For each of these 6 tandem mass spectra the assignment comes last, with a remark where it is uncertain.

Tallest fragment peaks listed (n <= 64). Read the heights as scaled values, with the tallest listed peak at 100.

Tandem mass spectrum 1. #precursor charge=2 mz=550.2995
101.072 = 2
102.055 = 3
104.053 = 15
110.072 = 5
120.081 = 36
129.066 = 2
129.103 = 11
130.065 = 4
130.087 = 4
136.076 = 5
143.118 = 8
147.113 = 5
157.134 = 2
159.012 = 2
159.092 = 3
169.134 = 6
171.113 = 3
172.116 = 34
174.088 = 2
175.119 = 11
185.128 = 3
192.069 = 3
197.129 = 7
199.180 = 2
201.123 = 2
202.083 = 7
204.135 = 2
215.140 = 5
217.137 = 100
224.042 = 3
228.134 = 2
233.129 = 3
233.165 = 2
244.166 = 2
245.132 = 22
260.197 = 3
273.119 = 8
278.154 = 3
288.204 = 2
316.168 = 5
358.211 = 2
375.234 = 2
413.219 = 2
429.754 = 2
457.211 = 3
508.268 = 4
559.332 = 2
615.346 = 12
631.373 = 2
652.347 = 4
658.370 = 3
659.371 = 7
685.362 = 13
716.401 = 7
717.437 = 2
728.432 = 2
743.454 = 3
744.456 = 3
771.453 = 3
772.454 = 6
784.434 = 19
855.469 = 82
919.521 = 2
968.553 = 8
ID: MIAVN[Ammonia-loss]NVSLR
Posterior probability: 35%
Lower-ranked matches: MIAVNN[Ammonia-loss]VSLR (35%)
Peak labels for the leading candidate:
104.05	imm M
143.12	internal-AV-CO
157.13	internal-IA-CO
171.11	internal-AV
175.12	y1
185.13	internal-IA
201.12	internal-SL
217.14	a2
245.13	b2
288.20	y2
316.17	b3
358.21	y3-NH3
375.23	y3
685.36	y6
784.43	y7
855.47	y8
968.55	y9

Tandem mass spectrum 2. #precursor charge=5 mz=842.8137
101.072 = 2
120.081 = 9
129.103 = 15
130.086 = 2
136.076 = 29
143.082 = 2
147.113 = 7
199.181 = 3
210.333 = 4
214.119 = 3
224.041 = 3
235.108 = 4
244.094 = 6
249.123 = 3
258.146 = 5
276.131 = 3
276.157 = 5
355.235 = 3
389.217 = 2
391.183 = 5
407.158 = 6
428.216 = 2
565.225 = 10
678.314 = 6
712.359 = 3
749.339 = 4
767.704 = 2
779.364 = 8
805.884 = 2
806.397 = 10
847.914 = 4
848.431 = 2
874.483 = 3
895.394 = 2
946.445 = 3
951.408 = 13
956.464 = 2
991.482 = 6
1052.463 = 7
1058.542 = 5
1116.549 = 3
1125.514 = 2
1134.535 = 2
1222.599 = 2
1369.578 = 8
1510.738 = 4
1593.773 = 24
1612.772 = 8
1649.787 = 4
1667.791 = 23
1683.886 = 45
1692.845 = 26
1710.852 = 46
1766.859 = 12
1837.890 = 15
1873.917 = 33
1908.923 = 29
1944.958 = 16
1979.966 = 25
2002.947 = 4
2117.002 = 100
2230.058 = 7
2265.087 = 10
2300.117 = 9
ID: ILQMHAN[+0.9840]SREEISTVYAGDIAAAVGLKDTTTGDTLC[+71.0371]DEK selected as M+1
Posterior probability: 90%
Lower-ranked matches: none
Peak labels:
101.07	imm Q
129.10	y1-H2O
130.09	y1-NH3
136.08	imm Y
143.08	internal-AA
147.11	y1
199.18	a2
214.12	internal-AAA
235.11	internal-YA
244.09	internal-AGD
258.15	y2-H2O
276.16	y2
355.24	b3
391.18	y3
407.16	internal-YAGD
565.23	y4
678.31	y5
712.36	b12++
749.34	y13++
767.70	b21+++
779.36	y6
805.88	y14++
806.40	b14++
946.45	y18-NH3++
951.41	y8
1052.46	y9
1369.58	y12
1510.74	b13
1593.77	b14-H2O
1649.79	y15-H2O
1667.79	y15
1692.85	b15-H2O
1710.85	b15
1766.86	y16
1837.89	y17
1873.92	b16
1908.92	y18
1944.96	b17
1979.97	y19
2117.00	b19
2265.09	y22

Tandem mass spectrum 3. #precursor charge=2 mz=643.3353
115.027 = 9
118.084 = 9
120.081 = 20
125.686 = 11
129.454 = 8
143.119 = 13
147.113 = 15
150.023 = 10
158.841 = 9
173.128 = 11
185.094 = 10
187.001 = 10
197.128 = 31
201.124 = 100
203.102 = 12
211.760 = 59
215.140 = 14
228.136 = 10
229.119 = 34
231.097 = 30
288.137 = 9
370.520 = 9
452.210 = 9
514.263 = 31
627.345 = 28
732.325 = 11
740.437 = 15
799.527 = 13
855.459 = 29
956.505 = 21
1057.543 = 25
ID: DLTTDLIIN[Ammonia-loss]ER
Posterior probability: 70%
Lower-ranked matches: none
Peak labels:
185.09	internal-TT-H2O
197.13	internal-LT-H2O
201.12	a2
203.10	internal-TT
215.14	internal-LT
229.12	b2
514.26	y4
627.35	y5
740.44	y6
855.46	y7
956.51	y8

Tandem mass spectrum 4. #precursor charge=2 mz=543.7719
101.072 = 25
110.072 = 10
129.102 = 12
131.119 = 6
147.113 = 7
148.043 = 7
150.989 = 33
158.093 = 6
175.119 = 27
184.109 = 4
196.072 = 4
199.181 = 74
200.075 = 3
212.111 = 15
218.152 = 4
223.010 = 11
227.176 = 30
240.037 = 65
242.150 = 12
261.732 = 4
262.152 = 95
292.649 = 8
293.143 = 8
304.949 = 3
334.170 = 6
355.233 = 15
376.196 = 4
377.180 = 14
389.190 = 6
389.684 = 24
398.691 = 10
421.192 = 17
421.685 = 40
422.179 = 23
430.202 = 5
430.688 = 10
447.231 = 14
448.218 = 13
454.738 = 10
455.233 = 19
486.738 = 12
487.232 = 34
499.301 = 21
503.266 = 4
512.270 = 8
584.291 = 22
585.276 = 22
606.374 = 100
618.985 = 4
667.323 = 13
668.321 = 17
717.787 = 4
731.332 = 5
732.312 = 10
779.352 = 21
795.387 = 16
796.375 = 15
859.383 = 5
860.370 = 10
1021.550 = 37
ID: ILQM[Oxidation]HAN[Deamidated]SR
Posterior probability: 95%
Lower-ranked matches: none
Peak labels:
101.07	imm Q
110.07	imm H
158.09	y1-NH3
175.12	y1
199.18	a2
227.18	b2
242.15	internal-LQ
262.15	y2
293.14	y5++
355.23	b3
377.18	y3
389.19	internal-LQM[Oxidation]
398.69	y7-CH4SO++
421.69	y7-H2O++
422.18	y7-NH3++
430.20	y4-H2O
430.69	y7++
448.22	y4
455.23	y8-CH4SO++
487.23	y8++
585.28	y5
732.31	y6
796.38	y7-CH4SO
860.37	y7

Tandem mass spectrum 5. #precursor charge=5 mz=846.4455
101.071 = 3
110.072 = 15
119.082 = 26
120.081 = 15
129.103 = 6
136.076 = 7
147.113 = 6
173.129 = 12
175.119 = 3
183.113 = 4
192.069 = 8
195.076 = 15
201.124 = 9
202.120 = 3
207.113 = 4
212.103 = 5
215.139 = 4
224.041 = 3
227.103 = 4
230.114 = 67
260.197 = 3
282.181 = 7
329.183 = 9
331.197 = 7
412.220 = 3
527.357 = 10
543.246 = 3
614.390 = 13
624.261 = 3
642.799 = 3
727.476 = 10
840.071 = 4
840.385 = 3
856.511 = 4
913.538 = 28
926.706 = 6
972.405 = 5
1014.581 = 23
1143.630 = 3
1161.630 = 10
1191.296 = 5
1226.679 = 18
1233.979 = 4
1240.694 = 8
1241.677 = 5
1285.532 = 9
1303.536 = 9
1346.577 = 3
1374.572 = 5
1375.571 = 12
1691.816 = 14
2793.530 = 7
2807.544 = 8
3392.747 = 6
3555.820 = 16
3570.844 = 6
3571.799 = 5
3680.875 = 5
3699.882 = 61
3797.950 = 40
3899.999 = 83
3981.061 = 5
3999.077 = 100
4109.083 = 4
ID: TQVTVEYDENNKPVRIDAIVISTQHHPEITLE[Methyl]QIQR
Posterior probability: 35%
Lower-ranked matches: none
Peak labels:
101.07	imm Q
110.07	imm H
136.08	imm Y
173.13	internal-VT-CO
175.12	y1
183.11	internal-VT-H2O
201.12	internal-VT
202.12	a2
212.10	b2-H2O
215.14	internal-IT
227.10	internal-PE
230.11	b2
329.18	b3
412.22	b4-H2O
1014.58	y8
1143.63	y9
1233.98	y31+++
1240.69	y10
2807.54	y24
3570.84	y30
3699.88	y31
3900.00	y33
3981.06	y34-H2O
3999.08	y34
4109.08	y35-H2O

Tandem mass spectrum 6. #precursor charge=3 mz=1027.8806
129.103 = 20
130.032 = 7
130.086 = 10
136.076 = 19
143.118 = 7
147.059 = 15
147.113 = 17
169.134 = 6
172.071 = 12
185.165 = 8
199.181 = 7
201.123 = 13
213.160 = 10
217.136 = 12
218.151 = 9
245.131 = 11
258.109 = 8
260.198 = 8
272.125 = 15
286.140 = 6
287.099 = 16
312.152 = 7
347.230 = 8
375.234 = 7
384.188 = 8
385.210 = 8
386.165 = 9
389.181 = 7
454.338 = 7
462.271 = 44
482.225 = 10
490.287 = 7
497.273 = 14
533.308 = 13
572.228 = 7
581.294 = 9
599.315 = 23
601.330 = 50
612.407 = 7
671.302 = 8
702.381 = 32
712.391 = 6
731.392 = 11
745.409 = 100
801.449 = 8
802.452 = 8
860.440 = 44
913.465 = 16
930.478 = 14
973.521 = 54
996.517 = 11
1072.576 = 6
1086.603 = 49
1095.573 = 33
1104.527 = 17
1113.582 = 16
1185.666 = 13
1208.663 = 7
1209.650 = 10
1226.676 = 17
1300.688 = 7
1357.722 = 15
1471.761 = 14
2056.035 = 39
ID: AATGTIQNGVTVIVDGINGDVIIDPSAE[Methyl]TVK
Posterior probability: 40%
Lower-ranked matches: none
Peak labels:
129.10	y1-H2O
130.09	y1-NH3
147.11	y1
172.07	internal-NG
185.17	internal-VI-CO
201.12	internal-VT
213.16	internal-VI
272.13	internal-VDG
286.14	internal-DGI
287.10	internal-NGD
347.23	y3
384.19	b5-H2O
385.21	internal-IVDG
386.17	internal-NGDV
490.29	y4
497.27	b6-H2O
745.41	y7
860.44	y8
913.47	b10
973.52	y9
996.52	b11-H2O
1086.60	y10
1095.57	b12-H2O
1113.58	b12
1185.67	y11
1208.66	b13-H2O
1209.65	b13-NH3
1226.68	b13
1300.69	y12
1357.72	y13
1471.76	y14

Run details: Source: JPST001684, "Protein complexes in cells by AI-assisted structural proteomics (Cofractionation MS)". Species sampled: Bacillus subtilis subsp. subtilis str. 168. Enzyme used for proteolysis: trypsin. MS/MS acquired on Q Exactive.